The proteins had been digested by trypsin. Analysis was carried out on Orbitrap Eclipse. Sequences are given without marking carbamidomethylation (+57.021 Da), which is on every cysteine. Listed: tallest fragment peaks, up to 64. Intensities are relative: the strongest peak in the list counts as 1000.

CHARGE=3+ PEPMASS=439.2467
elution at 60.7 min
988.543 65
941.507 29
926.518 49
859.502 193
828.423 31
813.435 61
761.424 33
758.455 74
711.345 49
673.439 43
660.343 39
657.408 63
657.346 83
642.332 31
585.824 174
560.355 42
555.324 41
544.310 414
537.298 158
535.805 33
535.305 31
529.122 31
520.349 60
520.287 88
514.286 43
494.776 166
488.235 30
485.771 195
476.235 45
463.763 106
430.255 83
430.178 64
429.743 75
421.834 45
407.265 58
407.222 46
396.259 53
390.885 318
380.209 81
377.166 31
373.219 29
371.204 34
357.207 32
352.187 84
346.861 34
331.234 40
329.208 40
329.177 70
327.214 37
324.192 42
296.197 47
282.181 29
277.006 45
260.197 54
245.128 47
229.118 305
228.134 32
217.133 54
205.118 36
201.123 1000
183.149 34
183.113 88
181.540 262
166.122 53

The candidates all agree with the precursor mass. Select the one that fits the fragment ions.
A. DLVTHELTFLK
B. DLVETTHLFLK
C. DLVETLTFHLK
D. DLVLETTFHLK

Best fit: B
Totals of matched b and y ions: 6 for A, 12 for B, 8 for C and 5 for D.

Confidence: 99%
Fragment matches: 260.197 y2, 407.265 y3, 520.349 y4, 657.408 y5, 329.208 y5 2+, 758.455 y6, 859.502 y7, 430.255 y7 2+, 988.543 y8, 494.776 y8 2+, 544.310 y9 2+, 229.118 b2, 485.771 y8-H2O 2+, 535.305 y9-H2O 2+, 201.123 a2, 535.805 y9-H2O 2+ isotope